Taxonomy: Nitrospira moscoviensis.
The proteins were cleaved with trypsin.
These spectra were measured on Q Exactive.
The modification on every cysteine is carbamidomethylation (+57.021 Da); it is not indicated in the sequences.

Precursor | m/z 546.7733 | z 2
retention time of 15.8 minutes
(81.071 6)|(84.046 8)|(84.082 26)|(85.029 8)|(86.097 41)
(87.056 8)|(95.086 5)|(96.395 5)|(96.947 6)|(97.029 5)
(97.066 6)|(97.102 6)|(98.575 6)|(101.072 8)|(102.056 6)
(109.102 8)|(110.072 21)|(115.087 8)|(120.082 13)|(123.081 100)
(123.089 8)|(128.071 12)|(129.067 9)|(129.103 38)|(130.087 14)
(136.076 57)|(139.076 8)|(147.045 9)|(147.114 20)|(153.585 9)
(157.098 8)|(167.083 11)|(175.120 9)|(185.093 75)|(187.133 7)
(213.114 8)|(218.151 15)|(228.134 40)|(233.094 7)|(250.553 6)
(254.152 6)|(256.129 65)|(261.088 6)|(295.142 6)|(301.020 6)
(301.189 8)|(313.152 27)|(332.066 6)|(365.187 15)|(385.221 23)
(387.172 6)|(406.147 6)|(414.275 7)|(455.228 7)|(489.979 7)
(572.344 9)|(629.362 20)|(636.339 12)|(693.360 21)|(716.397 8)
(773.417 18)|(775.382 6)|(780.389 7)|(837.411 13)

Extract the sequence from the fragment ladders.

Neutral mass 1091.532 Da (precursor m/z 546.7733, 2+).

The y ladder begins at 19.018 (water plus a proton) and is read from the C-terminus:
y1 147.114: +128.096 = K
y2 218.151: +71.037 = A
y3 365.187: +147.036 = M(+15.99)
y 636.339: +271.152 = an unread stretch
y 693.360: +57.021 = G
y 780.389: +87.029 = S
y 837.411: +57.022 = G
End of the y ladder to MH+: 255.13 = an unread stretch

b series, reading in from the N-terminus, initial value a proton (1.007):
b1 128.071: +127.064 = V with the terminal +27.99
b2 185.093: +57.022 = G
b3 256.129: +71.036 = A
b4 313.152: +57.023 = G

Putting the steps together: (+27.99)-VGAGSG(271.152 Da)M(+15.99)AK. This is not a full sequence.

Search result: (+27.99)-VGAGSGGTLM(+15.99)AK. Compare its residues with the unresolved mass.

271.152: GTL, 271.153 by calculation
Whole peptide: calculated 1091.528 Da, measured 1091.532.

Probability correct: 0.90
Identified fragments:
185.09 → b2
256.13 → b3
86.10 → Imm-L/I
228.13 → a3
129.10 → y1-H2O
313.15 → b4
84.08 → Imm-K-NH3
693.36 → y7
629.36 → y7-CH4SO
147.11 → y1
773.42 → y9-CH4SO
218.15 → y2
365.19 → y3
130.09 → y1-NH3
837.41 → y9
128.07 → b1
636.34 → y6
167.08 → b2-H2O
572.34 → y6-CH4SO
129.07 → int GA
301.19 → y3-CH4SO
716.40 → y8-CH4SO
157.10 → a2
101.07 → int GA-CO
780.39 → y8
414.28 → y4-CH4SO
295.14 → b4-H2O